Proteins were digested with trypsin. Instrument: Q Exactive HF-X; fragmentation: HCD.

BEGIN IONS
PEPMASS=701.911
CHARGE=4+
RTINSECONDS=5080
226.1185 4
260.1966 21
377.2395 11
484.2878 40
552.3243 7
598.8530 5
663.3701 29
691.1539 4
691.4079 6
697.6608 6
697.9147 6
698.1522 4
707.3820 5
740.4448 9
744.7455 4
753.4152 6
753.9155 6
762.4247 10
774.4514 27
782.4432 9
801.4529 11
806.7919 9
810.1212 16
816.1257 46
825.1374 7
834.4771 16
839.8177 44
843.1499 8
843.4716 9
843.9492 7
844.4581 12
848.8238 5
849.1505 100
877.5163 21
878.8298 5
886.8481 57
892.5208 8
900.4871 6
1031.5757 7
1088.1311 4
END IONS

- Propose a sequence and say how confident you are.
  - IVRDIRPGAAFEPTYIYRLLTVIK, 99%

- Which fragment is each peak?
    226.1185 internal PGA
  260.1966 y2
  377.2395 b6^2
  484.2878 b4
  598.8530 b11^2
  663.3701 b12^2
  697.6608 prec-NH3^4
  697.9147 prec-NH3^4 M+1
  740.4448 y12^2
  744.7455 b19^3
  753.4152 b14-H2O^2
  753.9155 b14-NH3^2
  762.4247 b14^2
  774.4514 y20^3
  782.4432 b20^3
  816.1257 b21^3
  843.9492 b15^2
  844.4581 b15^2 M+1
  849.1505 b22^3
  886.8481 b23^3
  900.4871 b16^2